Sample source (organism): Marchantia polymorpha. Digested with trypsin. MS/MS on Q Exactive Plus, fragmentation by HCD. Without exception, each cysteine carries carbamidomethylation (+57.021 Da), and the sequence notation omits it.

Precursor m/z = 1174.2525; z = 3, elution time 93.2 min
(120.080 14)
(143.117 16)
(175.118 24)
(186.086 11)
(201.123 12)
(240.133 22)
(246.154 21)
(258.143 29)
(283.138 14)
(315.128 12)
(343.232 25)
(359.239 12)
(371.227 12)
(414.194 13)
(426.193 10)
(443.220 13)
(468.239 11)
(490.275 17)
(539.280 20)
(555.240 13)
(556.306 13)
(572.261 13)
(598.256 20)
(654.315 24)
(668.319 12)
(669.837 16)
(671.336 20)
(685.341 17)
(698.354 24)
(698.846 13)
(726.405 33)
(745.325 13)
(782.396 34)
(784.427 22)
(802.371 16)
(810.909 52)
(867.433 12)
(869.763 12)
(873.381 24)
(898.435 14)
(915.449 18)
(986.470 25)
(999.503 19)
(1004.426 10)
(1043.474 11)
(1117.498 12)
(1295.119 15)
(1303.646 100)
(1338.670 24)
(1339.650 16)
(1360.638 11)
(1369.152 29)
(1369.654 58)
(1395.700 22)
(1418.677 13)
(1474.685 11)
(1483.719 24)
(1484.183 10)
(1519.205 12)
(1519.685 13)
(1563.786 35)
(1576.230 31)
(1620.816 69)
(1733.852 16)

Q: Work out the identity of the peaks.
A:
1303.646  y24(2+)
1620.816  y16
1369.654  y25(2+) M+1
810.909  y16(2+)
1563.786  y15
782.396  y15(2+)
726.405  y6
1369.152  y25(2+)
258.143  b3
343.232  a4
698.354  y13(2+)
1338.670  y12
175.118  y1
784.427  b8
240.133  b3-H2O
1395.700  y13
246.154  y2
598.256  PGQWE internal
539.280  b6-NH3
999.503  y9
915.449  b9
490.275  y4
685.341  b7
669.837  y12(2+)
1295.119  y24-NH3(2+)
898.435  b9-NH3
283.138  PGQ internal
120.080  immonium F
414.194  NAEV internal
1418.677  y26(2+)
745.325  PGQWEF internal
556.306  b6
668.319  b7-NH3
359.239  y3
371.227  b4
201.123  b2
315.128  NAE internal
468.239  b5-NH3
186.086  NA internal
1474.685  y27-NH3(2+)
1360.638  y25-NH3(2+)

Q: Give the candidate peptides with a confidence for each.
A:
  ISGINAEVMPGQWEFQIGPAGPLETGDHVMIAR | 0.99

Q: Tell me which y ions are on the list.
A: y1, y2, y3, y4, y6, y9, y12, y13, y15, y16, y24, y25 and y26.

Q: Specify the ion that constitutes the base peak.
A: That peak, m/z 1303.646, is y24(2+): the last 24 residues (PGQWEFQIGPAGPLETGDHVMIAR), charge 2+.

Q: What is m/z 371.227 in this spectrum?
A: m/z 371.227, ion b4, the first 4 residues (ISGI), charge 1+.